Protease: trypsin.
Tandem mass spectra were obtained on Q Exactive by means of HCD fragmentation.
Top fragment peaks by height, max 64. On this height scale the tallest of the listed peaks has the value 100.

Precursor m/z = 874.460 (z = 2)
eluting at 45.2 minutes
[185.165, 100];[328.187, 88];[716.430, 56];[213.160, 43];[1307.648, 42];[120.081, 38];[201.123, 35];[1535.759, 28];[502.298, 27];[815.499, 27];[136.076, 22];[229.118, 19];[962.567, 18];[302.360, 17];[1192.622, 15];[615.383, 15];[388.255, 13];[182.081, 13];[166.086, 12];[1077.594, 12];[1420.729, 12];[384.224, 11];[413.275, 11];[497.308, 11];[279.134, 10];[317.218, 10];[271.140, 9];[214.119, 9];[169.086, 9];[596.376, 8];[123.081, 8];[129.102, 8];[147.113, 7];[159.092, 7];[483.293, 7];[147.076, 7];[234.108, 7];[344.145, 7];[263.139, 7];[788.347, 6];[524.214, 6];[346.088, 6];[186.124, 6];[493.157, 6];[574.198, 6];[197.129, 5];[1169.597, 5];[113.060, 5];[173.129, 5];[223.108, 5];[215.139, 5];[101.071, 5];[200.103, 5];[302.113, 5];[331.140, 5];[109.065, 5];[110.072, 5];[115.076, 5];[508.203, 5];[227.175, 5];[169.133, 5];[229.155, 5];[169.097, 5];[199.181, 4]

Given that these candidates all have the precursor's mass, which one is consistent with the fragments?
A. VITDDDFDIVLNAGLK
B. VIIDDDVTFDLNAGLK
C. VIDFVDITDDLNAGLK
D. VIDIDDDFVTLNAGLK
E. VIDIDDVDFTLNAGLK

Candidate D, VIDIDDDFVTLNAGLK.

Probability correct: 99%
Interpreted peaks:
- Imm-F, 120.081
- y1-H2O, 129.102
- y1, 147.113
- int(VT-CO), 173.129
- a2, 185.165
- int(TL-H2O), 197.129
- int(VT), 201.123
- b2, 213.160
- int(TL), 215.139
- int(ID), 229.118
- y3, 317.218
- b3, 328.187
- int(DID), 344.145
- int(DDD), 346.088
- y4, 388.255
- int(DDDF), 493.157
- y5, 502.298
- y6, 615.383
- y7, 716.430
- y8, 815.499
- y9, 962.567
- y10, 1077.594
- y11, 1192.622
- y12, 1307.648
- y13, 1420.729
- y14, 1535.759